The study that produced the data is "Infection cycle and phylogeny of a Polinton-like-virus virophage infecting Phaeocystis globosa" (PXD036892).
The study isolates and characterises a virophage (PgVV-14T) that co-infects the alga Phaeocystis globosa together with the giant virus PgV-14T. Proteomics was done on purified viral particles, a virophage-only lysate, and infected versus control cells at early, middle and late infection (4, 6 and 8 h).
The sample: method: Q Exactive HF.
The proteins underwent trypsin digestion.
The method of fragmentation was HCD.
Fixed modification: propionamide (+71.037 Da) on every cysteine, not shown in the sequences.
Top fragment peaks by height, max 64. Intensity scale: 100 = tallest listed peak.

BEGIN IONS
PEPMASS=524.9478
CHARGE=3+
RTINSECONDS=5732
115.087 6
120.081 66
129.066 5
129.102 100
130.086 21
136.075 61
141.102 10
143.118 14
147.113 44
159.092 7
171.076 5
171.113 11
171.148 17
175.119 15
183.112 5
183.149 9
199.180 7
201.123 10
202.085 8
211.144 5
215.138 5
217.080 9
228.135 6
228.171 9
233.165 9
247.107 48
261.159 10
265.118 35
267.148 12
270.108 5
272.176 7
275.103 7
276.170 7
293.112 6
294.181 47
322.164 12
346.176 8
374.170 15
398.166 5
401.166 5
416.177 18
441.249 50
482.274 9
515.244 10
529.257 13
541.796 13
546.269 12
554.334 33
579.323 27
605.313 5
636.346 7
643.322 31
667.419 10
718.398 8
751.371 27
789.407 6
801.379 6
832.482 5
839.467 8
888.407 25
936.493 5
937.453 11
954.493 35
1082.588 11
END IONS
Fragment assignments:
y1	147.113
y2	294.181
y3	441.249
y4	554.334
y5	667.419
y7	839.467
y8	954.493
y9	1082.588
y9^2	541.796
b2	293.112
y1-H2O	129.102
y1-NH3	130.086
y2-H2O	276.170
b2-H2O	275.103
b3-H2O	374.170
b8-H2O	888.407
a2	265.118
internal VK	228.171
internal IF-CO	233.165
internal IF	261.159
internal DGDI	401.166
internal KDGD	416.177
imm F	120.081
imm Y	136.075
Rank 1: EYVVKDGDIIFFK (99%)
Modifications: none
Molecular formula: C76H113N15O21
Theoretical neutral mass: 1571.8235 Da
Error: -1.3 ppm
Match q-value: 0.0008
Protein: Obg-like ATPase 1 (PANT1444_LOCUS9628, A0A7S0HH91)
Position in protein: 385-397
Measured neutral mass: 1571.822 Da
Order not fixed by the main ion series: E1-Y2, G7-D8